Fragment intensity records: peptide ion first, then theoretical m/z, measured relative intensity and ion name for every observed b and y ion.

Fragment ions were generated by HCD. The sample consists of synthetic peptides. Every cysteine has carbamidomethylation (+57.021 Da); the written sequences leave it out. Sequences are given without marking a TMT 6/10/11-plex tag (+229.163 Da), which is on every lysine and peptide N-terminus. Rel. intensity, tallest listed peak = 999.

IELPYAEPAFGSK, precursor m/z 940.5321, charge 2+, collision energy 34
343.254 (rel. 310) (b1)
376.276 (rel. 140) (y1)
463.308 (rel. 80) (y2)
472.297 (rel. 999) (b2)
520.329 (rel. 230) (y3)
585.381 (rel. 929) (b3)
648.345 (rel. 40) (y10^2+)
667.398 (rel. 140) (y4)
682.434 (rel. 60) (b4)
704.887 (rel. 20) (y11^2+)
738.435 (rel. 50) (y5)
835.488 (rel. 839) (y6)
845.497 (rel. 130) (b5)
916.534 (rel. 160) (b6)
964.530 (rel. 150) (y7)
1035.567 (rel. 120) (y8)
1045.577 (rel. 300) (b7)
1142.630 (rel. 10) (b8)
1198.631 (rel. 60) (y9)
1213.667 (rel. 40) (b9)
1295.683 (rel. 589) (y10)
1360.735 (rel. 20) (b10)
1408.767 (rel. 80) (y11)
1504.788 (rel. 10) (b12)
1537.810 (rel. 60) (y12)

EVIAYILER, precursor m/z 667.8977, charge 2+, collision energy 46
175.119 (rel. 719) (y1)
304.162 (rel. 130) (y2)
359.213 (rel. 619) (b1)
417.246 (rel. 90) (y3)
458.281 (rel. 549) (b2)
530.330 (rel. 50) (y4)
571.365 (rel. 579) (b3)
642.402 (rel. 999) (b4)
693.393 (rel. 50) (y5)
764.430 (rel. 80) (y6)
805.466 (rel. 360) (b5)
877.514 (rel. 60) (y7)
918.550 (rel. 50) (b6)
976.583 (rel. 80) (y8)

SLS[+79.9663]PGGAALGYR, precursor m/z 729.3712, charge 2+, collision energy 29
175.119 (rel. 180) (y1)
317.202 (rel. 220) (b1)
338.182 (rel. 20) (y2)
395.204 (rel. 70) (y3)
430.286 (rel. 150) (b2)
508.288 (rel. 50) (y4)
579.325 (rel. 40) (y5)
597.285 (rel. 60) (b3)
650.362 (rel. 50) (y6)
707.383 (rel. 90) (y7)
751.359 (rel. 30) (b5)
764.405 (rel. 20) (y8)
808.380 (rel. 20) (b6)
861.458 (rel. 999) (y9)
879.417 (rel. 30) (b7)
950.455 (rel. 30) (b8)
1028.456 (rel. 10) (y10)
1063.539 (rel. 20) (b9)
1283.623 (rel. 20) (b11)

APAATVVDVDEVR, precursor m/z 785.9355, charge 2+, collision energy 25
175.119 (rel. 190) (y1)
274.187 (rel. 130) (y2)
301.207 (rel. 999) (b1)
398.260 (rel. 20) (b2)
403.230 (rel. 330) (y3)
469.297 (rel. 40) (b3)
518.257 (rel. 20) (y4)
540.334 (rel. 80) (b4)
617.325 (rel. 470) (y5)
635.836 (rel. 110) (y12^2+)
641.382 (rel. 70) (b5)
732.352 (rel. 60) (y6)
740.450 (rel. 100) (b6)
831.421 (rel. 80) (y7)
839.519 (rel. 80) (b7)
930.489 (rel. 50) (y8)
954.546 (rel. 420) (b8)
1031.537 (rel. 80) (y9)
1053.614 (rel. 50) (b9)
1102.574 (rel. 50) (y10)
1168.641 (rel. 210) (b10)
1173.611 (rel. 40) (y11)
1270.664 (rel. 969) (y12)
1297.684 (rel. 100) (b11)
1396.752 (rel. 90) (b12)

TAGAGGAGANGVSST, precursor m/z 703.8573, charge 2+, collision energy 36
120.066 (rel. 150) (y1)
207.098 (rel. 200) (y2)
294.130 (rel. 90) (y3)
331.218 (rel. 130) (b1)
393.198 (rel. 10) (y4)
402.255 (rel. 180) (b2)
459.276 (rel. 170) (b3)
530.314 (rel. 400) (b4)
587.335 (rel. 290) (b5)
644.357 (rel. 779) (b6)
715.394 (rel. 789) (b7)
772.415 (rel. 999) (b8)
843.452 (rel. 829) (b9)
957.495 (rel. 130) (b10)
1014.517 (rel. 260) (b11)
1113.585 (rel. 70) (b12)
1200.617 (rel. 10) (b13)

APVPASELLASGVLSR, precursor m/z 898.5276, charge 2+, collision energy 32
175.119 (rel. 80) (y1)
262.151 (rel. 20) (y2)
301.207 (rel. 999) (b1)
375.235 (rel. 20) (y3)
398.260 (rel. 100) (b2)
497.328 (rel. 430) (b3)
531.325 (rel. 30) (y5)
618.357 (rel. 50) (y6)
650.367 (rel. 130) (y13^2+)
665.418 (rel. 40) (b5)
689.394 (rel. 70) (y7)
748.428 (rel. 20) (y15^2+)
752.450 (rel. 20) (b6)
802.478 (rel. 60) (y8)
881.493 (rel. 60) (b7)
915.562 (rel. 70) (y9)
994.577 (rel. 40) (b8)
1044.605 (rel. 20) (y10)
1107.661 (rel. 30) (b9)
1131.637 (rel. 50) (y11)
1178.698 (rel. 30) (b10)
1202.674 (rel. 30) (y12)
1299.727 (rel. 350) (y13)
1398.795 (rel. 20) (y14)
1421.820 (rel. 10) (b13)
1495.848 (rel. 460) (y15)
1621.936 (rel. 10) (b15)

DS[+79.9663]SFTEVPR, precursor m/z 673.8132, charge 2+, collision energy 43
175.119 (rel. 889) (y1)
272.172 (rel. 999) (y2)
345.197 (rel. 749) (b1)
371.240 (rel. 659) (y3)
500.283 (rel. 110) (y4)
512.195 (rel. 50) (b2)
599.228 (rel. 30) (b3)
601.330 (rel. 120) (y5)
746.296 (rel. 50) (b4)
748.399 (rel. 80) (y6)
835.431 (rel. 150) (y7)

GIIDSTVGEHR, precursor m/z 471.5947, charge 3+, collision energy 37
156.593 (rel. 30) (y2^2+)
175.119 (rel. 420) (y1)
249.625 (rel. 60) (y4^2+)
287.192 (rel. 110) (b1)
299.159 (rel. 40) (y5^2+)
312.178 (rel. 500) (y2)
400.276 (rel. 799) (b2)
441.220 (rel. 80) (y3)
498.242 (rel. 999) (y4)
513.360 (rel. 380) (b3)
597.310 (rel. 450) (y5)
628.387 (rel. 799) (b4)
698.358 (rel. 110) (y6)
715.419 (rel. 280) (b5)
785.390 (rel. 90) (y7)
816.466 (rel. 160) (b6)
900.417 (rel. 50) (y8)

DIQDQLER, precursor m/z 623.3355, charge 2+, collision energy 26
175.119 (rel. 390) (y1)
304.162 (rel. 10) (y2)
345.197 (rel. 190) (b1)
417.246 (rel. 30) (y3)
458.281 (rel. 70) (b2)
545.304 (rel. 939) (y4)
586.340 (rel. 80) (b3)
660.331 (rel. 40) (y5)
701.367 (rel. 999) (b4)
788.390 (rel. 50) (y6)
829.425 (rel. 130) (b5)
901.474 (rel. 140) (y7)
942.509 (rel. 100) (b6)
1071.552 (rel. 280) (b7)

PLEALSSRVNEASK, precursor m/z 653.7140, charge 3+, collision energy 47
327.223 (rel. 50) (b1)
376.276 (rel. 999) (y1)
440.307 (rel. 360) (b2)
463.308 (rel. 509) (y2)
516.804 (rel. 40) (y7^2+)
534.345 (rel. 410) (y3)
569.350 (rel. 899) (b3)
640.387 (rel. 749) (b4)
663.387 (rel. 130) (y4)
695.896 (rel. 40) (y11^2+)
753.471 (rel. 260) (b5)
760.418 (rel. 110) (y12^2+)
777.430 (rel. 220) (y5)
840.503 (rel. 90) (b6)
876.499 (rel. 90) (y6)
927.535 (rel. 60) (b7)